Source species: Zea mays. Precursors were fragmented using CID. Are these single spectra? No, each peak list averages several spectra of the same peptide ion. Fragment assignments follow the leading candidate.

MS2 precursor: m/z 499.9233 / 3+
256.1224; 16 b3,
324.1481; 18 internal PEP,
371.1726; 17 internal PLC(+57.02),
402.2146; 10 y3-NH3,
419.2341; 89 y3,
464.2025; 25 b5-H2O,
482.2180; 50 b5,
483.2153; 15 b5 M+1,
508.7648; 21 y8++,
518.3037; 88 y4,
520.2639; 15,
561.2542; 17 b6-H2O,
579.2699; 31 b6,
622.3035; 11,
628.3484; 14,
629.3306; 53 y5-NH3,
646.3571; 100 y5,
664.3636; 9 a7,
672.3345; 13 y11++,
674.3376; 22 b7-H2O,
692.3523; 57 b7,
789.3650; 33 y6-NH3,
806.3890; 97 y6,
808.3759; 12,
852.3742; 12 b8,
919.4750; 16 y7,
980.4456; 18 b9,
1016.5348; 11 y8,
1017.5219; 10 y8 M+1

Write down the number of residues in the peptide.
Residue count: 13.

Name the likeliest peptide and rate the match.
* GPTPEPLC(+57.02)QVMLR [98%]